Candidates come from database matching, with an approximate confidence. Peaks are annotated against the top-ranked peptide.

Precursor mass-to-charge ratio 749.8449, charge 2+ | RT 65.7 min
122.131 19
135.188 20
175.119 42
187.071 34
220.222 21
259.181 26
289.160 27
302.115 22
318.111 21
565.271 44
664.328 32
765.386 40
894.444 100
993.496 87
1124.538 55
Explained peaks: {"175.12": "y1 +R", "289.16": "y2 +N", "565.27": "y4 +FE", "765.39": "y6 +TV", "993.50": "y8 +VE", "1124.54": "y9 +M", "187.07": "b2 +GE"}
Putative IDs:
#1 GESTMVETVFENR	0.99
Modifications: none
Chemical formula: C62H99N17O24S
Explained intensity: 56%
Bonds covered: 7 of 12
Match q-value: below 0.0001
Source protein: UDP-N-acetylglucosamine 1-carboxyvinyltransferase 1 (murA1, Q97NQ4)
Location: 323-335
Protein's organism: Streptococcus pneumoniae
Precursor neutral mass: 1497.675 Da
Order not fixed by the main ion series: G1-E2, S3-T4, V6-E7, T8-V9, F10-E11

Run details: Sampled organism(s): Streptococcus pneumoniae TIGR4. The sample: strain: TIGR4; material: purified 70S ribosome; extract: in-gel trypsin digest, three gel slices. Enzyme used for proteolysis: trypsin. The data come from Q Exactive HF.